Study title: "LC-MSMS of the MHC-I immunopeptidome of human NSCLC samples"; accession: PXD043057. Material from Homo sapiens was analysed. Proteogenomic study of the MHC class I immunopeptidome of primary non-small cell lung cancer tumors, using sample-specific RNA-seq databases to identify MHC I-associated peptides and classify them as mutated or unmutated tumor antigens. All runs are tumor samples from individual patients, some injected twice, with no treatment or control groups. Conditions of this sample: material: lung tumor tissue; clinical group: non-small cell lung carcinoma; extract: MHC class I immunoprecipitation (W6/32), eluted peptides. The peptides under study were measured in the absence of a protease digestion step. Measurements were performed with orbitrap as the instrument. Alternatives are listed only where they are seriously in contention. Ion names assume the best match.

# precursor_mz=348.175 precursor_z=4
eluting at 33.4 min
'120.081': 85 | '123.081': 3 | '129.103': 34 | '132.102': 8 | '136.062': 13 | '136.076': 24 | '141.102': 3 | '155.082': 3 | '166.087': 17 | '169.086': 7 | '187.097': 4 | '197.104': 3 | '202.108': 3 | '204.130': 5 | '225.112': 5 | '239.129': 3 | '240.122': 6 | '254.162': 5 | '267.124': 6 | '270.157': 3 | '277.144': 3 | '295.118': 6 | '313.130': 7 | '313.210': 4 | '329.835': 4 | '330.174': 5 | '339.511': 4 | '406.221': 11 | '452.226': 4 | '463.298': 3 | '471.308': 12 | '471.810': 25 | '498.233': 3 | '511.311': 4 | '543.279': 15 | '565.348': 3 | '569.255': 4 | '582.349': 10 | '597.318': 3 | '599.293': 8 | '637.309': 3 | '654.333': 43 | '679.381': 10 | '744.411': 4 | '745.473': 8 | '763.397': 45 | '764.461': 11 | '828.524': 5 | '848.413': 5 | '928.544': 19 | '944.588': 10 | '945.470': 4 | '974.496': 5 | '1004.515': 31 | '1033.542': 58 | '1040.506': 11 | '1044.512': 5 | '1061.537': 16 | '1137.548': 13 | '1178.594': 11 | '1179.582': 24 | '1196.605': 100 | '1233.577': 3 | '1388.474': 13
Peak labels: immonium F at 120.08; immonium Y at 136.08; y(1) at 166.09; b(2) at 254.16; b(4)(2+) at 270.16; PRED internal at 498.23; y(5) at 599.29; b(5)-NH3 at 637.31; b(5) at 654.33; b(7) at 848.41; b(8) at 1004.52; a(9) at 1033.54; b(9)-NH3 at 1044.51; b(9) at 1061.54; y(10) at 1233.58
Ranked matches:
- RPREDHGRGYF	99%
Modified residues: none | Matched intensity: 37% | Bonds covered: 9 of 10 | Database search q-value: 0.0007 | From protein: Heterogeneous nuclear ribonucleoprotein U (HNRNPU, Q00839) | Location: 248-258 | Taxon: Homo sapiens | Order not shown by the fragments: R3-E4